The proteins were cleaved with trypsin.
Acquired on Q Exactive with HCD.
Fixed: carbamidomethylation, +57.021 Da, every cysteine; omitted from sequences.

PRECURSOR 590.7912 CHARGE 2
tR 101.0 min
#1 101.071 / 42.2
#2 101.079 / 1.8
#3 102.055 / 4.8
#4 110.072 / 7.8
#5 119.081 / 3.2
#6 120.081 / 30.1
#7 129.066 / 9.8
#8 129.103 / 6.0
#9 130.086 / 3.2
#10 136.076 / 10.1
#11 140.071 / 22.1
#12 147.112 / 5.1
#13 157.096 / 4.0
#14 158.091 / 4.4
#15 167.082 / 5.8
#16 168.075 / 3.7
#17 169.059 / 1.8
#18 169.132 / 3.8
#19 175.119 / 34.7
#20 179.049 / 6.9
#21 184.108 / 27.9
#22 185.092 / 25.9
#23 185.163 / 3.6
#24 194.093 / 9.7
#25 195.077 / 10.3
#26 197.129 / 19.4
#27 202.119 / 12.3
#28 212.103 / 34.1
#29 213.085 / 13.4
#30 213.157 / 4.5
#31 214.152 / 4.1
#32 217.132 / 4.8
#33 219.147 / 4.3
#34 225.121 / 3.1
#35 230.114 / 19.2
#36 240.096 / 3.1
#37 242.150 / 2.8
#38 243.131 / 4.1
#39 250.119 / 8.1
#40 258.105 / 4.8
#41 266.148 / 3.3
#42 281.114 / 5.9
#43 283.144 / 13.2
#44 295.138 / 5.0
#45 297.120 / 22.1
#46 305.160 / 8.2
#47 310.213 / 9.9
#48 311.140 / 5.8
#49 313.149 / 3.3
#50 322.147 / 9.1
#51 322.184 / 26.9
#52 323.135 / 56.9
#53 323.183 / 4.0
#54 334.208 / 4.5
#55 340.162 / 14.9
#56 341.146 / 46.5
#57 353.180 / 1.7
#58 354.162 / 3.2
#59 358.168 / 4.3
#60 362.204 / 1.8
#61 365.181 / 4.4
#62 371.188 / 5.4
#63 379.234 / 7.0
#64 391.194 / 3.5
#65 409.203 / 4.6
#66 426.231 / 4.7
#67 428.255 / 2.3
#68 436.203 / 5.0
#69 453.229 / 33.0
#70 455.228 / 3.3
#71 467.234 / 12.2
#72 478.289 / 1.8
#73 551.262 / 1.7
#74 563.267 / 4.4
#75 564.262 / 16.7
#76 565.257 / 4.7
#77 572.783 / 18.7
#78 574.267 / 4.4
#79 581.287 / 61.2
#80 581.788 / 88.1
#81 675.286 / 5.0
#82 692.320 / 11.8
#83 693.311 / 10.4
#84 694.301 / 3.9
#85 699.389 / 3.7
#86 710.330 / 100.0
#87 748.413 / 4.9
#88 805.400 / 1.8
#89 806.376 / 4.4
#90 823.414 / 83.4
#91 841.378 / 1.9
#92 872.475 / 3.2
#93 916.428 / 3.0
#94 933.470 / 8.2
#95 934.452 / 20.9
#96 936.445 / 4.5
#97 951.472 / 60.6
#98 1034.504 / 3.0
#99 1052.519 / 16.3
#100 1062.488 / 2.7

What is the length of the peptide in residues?
Number of residues: 9.

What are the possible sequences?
{"QTQLEQMFR": 0.99}

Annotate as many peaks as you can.
175.119 = y1 +R; 322.184 = y2 +F; 453.229 = y3 +M; 581.287 = y4 +Q; 710.330 = y5 +E; 823.414 = y6 +L; 951.472 = y7 +Q; 1052.519 = y8 +T; 230.114 = b2 +QT; 158.091 = y1-17; 305.160 = y2-17; 436.203 = y3-17; 564.262 = y4-17; 692.320 = y5-18; 805.400 = y6-18; 933.470 = y7-18; 934.452 = y7-17; 467.234 = y7-18^2+; 1034.504 = y8-18; 212.103 = b2-18; 213.085 = b2-17; 340.162 = b3-18; 341.146 = b3-17; 101.071 = a1; 202.119 = a2; 581.788 = parent-18^2+; 242.150 = internal QL; 102.055 = imm(E); 120.081 = imm(F)